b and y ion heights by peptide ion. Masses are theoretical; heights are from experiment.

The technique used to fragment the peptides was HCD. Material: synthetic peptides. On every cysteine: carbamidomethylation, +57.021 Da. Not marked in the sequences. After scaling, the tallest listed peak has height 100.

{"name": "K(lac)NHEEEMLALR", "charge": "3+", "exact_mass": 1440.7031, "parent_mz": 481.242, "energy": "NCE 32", "msms": [[359.240, 100, "y3"], [472.324, 92, "y4"], [839.353, 67, "b6"], [175.119, 67, "y1"], [603.365, 41, "y5"], [420.180, 24, "b6++"], [710.310, 22, "b5"], [452.225, 21, "b3"], [288.203, 20, "y2"], [581.268, 18, "b4"], [970.393, 16, "b7"], [355.659, 16, "b5++"], [236.666, 12, "y4++"], [732.407, 8, "y6"], [291.138, 7, "b4++"], [431.229, 4, "y7++"], [226.616, 2, "b3++"], [485.700, 2, "b7++"], [990.492, 1, "y8"]]}

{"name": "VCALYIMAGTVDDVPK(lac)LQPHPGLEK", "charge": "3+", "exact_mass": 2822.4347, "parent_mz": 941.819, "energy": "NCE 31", "msms": [[1315.737, 100, "y11"], [658.372, 70, "y11++"], [543.314, 64, "y5"], [147.113, 28, "y1"], [1218.684, 22, "y10"], [1018.568, 22, "y9"], [777.425, 19, "y7"], [1414.805, 19, "y12"], [276.155, 18, "y2"], [951.502, 15, "y17++"], [1072.542, 14, "b19++"], [1190.615, 9, "y21++"], [1644.859, 8, "y14"], [1529.832, 8, "y13"], [905.484, 7, "y8"], [1282.675, 5, "y23++"], [720.375, 5, "b6"], [609.846, 4, "y10++"], [331.143, 4, "b3"], [680.373, 3, "y6"], [1844.975, 3, "y16"], [765.420, 3, "y13++"], [260.106, 2, "b2"], [1247.156, 2, "y22++"], [922.991, 1, "y16++"]]}

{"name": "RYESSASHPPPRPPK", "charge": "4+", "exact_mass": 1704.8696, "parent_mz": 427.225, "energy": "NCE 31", "msms": [[394.742, 100, "y7++"], [788.478, 63, "y7"], [449.214, 54, "b3"], [320.172, 48, "b2"], [781.348, 43, "b7"], [346.216, 38, "y6++"], [691.425, 35, "y6"], [594.372, 30, "y5"], [536.246, 22, "b4"], [147.113, 19, "y1"], [623.278, 18, "b5"], [341.218, 17, "y3"], [585.823, 17, "y11++"], [629.339, 16, "y12++"], [694.315, 14, "b6"], [338.194, 12, "y9+++"], [455.893, 12, "b12+++"], [309.184, 11, "y8+++"], [542.307, 11, "y10++"], [463.272, 9, "y8++"], [488.244, 8, "b13+++"], [361.873, 7, "y10+++"], [459.707, 6, "b8++"], [244.166, 6, "y2"], [506.788, 5, "y9++"], [263.497, 5, "y7+++"], [918.406, 5, "b8"], [390.884, 5, "y11+++"], [297.690, 4, "y5++"], [419.895, 3, "y12+++"], [268.627, 3, "b4++"], [497.319, 3, "y4"], [339.158, 2, "b9+++"], [517.263, 2, "y14+++"], [520.595, 2, "b14+++"], [1015.459, 1, "b9"], [780.389, 1, "b14++"], [693.860, 1, "y13++"], [556.760, 1, "b10++"], [171.113, 1, "y3++"], [1209.565, 1, "b11"], [683.337, 1, "b12++"], [1012.569, 1, "y9"]]}

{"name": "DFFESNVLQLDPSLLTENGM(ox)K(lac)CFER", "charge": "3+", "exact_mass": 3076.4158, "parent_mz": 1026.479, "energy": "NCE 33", "msms": [[175.119, 100, "y1"], [839.357, 33, "b7"], [263.103, 26, "b2"], [304.162, 19, "y2"], [410.171, 17, "b3"], [226.119, 12, "y3++"]]}